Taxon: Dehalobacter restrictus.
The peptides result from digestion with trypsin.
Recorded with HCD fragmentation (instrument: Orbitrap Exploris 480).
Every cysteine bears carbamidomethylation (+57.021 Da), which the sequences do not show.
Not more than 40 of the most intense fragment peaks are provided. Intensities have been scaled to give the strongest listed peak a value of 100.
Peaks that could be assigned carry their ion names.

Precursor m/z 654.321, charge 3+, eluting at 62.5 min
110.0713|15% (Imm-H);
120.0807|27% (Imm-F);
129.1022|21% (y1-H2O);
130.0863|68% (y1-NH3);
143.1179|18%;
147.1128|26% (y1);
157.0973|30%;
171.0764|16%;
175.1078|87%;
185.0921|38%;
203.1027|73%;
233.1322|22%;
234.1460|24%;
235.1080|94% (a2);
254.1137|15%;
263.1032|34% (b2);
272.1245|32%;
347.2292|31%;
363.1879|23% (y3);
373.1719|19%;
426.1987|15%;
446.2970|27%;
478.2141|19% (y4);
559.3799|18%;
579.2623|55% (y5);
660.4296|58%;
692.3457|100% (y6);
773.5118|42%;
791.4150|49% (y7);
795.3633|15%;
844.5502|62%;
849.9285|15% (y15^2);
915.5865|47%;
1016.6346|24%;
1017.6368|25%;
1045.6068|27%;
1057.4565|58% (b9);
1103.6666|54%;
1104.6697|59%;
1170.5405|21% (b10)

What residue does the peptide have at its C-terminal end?
Lysine, written K.

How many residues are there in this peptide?
It contains 17 residues.

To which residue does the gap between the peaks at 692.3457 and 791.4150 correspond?
The step is 99.0693; valine (V) has residue mass 99.0684 and matches it.

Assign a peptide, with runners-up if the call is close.
DFVEDHSINIVLTDSEK
Confidence: secure, 99%
Alternative assignments: -
Likely also present: TTSTAAITLVLSK, charge 2, m/z 653.39; its peaks: 203.1027 b2, 234.1460 y2, 347.2292 y3, 446.2970 y4, 559.3799 y5, 660.4296 y6, 773.5118 y7, 844.5502 y8, 915.5865 y9, 1016.6346 y10, 1103.6666 y11